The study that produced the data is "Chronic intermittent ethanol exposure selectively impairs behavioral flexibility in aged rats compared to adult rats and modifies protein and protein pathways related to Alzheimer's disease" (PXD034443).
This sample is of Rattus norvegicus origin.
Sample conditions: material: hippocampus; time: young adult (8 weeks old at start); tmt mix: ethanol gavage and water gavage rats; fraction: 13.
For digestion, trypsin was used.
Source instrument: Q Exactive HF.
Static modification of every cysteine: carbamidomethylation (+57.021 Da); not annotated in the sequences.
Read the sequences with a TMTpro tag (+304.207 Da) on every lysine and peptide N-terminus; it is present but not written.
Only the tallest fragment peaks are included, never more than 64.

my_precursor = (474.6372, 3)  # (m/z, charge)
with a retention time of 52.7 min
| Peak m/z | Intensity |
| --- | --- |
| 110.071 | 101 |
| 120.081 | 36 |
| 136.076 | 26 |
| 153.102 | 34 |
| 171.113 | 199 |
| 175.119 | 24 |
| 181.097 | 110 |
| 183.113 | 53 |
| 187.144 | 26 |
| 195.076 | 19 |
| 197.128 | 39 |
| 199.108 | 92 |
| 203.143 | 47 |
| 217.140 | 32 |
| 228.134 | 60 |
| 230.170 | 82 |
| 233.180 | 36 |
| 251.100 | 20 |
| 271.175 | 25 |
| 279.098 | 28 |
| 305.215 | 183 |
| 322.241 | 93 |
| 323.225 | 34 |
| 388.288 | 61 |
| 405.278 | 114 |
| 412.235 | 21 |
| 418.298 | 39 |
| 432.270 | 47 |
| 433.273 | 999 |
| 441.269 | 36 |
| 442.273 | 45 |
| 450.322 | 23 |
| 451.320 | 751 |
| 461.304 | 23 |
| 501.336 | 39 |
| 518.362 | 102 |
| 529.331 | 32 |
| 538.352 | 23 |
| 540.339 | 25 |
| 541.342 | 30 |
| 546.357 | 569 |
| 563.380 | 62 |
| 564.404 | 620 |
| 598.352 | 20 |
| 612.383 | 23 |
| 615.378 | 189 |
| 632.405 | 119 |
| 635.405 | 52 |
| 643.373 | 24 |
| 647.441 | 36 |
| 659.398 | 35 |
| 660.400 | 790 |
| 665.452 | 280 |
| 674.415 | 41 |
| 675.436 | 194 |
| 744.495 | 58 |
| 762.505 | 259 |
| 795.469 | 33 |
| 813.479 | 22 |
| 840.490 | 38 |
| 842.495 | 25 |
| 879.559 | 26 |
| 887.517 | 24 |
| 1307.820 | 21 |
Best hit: QLNPTLK
Conf.: confident
Modified residues: only the fixed ones | Calculated mass: 1420.8899 Da | Share of listed intensity explained: 74% | Backbone bonds with an ion: 6 of 6 | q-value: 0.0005
Ion assignments:
| m/z | ion |
|---|---|
| 171.113 | internal PT-CO |
| 181.097 | internal PT-H2O |
| 199.108 | internal PT |
| 228.134 | internal LN |
| 305.215 | cleaved tag |
| 405.278 | a1 |
| 433.273 | b1 |
| 451.320 | y1 |
| 518.362 | a2 |
| 529.331 | b2-NH3 |
| 546.357 | b2 |
| 564.404 | y2 |
| 632.405 | a3 |
| 643.373 | b3-NH3 |
| 647.441 | y3-H2O |
| 660.400 | b3 |
| 665.452 | y3 |
| 744.495 | y4-H2O |
| 762.505 | y4 |
| 840.490 | b5-H2O |